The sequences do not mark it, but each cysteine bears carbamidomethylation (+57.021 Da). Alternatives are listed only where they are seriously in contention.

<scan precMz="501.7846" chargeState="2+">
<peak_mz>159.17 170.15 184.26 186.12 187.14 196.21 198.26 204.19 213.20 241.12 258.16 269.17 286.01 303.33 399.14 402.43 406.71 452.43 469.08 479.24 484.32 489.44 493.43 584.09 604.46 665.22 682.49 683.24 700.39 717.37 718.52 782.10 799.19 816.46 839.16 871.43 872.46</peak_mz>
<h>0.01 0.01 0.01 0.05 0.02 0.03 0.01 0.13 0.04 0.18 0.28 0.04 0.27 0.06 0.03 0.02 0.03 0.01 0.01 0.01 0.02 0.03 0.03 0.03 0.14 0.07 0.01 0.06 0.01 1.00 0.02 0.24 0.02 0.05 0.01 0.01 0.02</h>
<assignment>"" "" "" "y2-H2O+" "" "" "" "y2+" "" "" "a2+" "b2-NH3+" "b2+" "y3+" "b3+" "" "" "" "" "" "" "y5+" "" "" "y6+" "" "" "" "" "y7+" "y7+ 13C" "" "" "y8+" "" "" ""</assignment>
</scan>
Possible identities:
1. WVIDSVVGK (0.99)
Modifications: none
Molecular formula: C47H75N11O13
Monoisotopic mass: 1001.5546 Da
Precursor mass error: +0.1 ppm
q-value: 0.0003
Species: Oryza sativa
Observed mass: 1001.555 Da
Order not shown by the fragments: S5-V6, G8-K9

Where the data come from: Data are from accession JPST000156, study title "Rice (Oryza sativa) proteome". The sample material stems from Oryza sativa. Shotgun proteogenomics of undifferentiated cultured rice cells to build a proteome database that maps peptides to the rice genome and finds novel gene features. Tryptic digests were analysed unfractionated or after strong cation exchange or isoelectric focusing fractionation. Sample conditions: material: undifferentiated cultured cells; extract: tryptic digest. Digested with trypsin. Spectrometer: LTQ Orbitrap. Expect fragment mass errors of up to 0.5 m/z.